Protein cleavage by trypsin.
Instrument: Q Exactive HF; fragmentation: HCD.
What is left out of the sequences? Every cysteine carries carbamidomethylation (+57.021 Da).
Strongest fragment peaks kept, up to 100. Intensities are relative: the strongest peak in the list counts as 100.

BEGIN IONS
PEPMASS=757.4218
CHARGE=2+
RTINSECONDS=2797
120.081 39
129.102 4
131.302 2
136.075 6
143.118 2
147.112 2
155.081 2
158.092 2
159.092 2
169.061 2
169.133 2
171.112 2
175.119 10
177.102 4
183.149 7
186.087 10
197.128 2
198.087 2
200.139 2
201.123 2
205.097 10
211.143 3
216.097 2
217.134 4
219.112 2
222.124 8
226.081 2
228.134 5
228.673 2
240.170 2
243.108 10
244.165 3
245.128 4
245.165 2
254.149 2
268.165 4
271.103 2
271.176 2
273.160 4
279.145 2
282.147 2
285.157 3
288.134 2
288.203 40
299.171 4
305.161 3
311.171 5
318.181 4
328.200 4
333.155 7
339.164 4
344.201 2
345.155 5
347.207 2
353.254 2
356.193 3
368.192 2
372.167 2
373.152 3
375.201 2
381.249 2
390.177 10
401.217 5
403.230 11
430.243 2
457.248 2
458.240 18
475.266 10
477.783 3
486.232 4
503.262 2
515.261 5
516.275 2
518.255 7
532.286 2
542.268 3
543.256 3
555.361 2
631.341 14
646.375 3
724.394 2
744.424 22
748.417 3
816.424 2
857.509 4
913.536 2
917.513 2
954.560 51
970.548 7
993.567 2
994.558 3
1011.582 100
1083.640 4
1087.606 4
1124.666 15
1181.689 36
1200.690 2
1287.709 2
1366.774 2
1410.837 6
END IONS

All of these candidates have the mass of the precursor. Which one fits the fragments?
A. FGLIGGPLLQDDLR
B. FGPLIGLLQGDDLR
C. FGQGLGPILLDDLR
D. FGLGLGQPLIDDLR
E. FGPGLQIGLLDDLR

Option C. Matched ions (b and y): 7 for A, 7 for B, 17 for C, 10 for D and 8 for E.

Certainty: very strong
Peak assignments: 1011.582 [y9] | 954.560 [y8] | 288.203 [y2] | 120.081 [immonium F] | 1181.689 [y11] | 744.424 [y6] | 1124.666 [y10] | 631.341 [y5] | 403.230 [y3] | 390.177 [b4] | 243.108 [int. GQG] | 186.087 [int. GQ] | 475.266 [a5] | 205.097 [b2] | 175.119 [y1] | 333.155 [b3] | 518.255 [y4] | 183.149 [int. PI-CO] | 228.134 [int. GLG] | 857.509 [y7] | 177.102 [a2] | 486.232 [b5-NH3] | 268.165 [int. LGP] | 299.171 [int. QGL] | 542.268 [b6-H2O] | 994.558 [y9-NH3] | 646.375 [y12-H2O++] | 211.143 [int. PI] | 356.193 [int. GQGL] | 477.783 [y8++] | 305.161 [a3] | 373.152 [b4-NH3] | 543.256 [b6-NH3] | 748.417 [precursor-H2O++] | 993.567 [y9-H2O] | 503.262 [b5] | 143.118 [int. GL-CO] | 381.249 [int. LGPI] | 158.092 [y1-NH3] | 171.112 [int. GL] | 1366.774 [y13] | 372.167 [b4-H2O] | 271.176 [y2-NH3] | 155.081 [int. GP]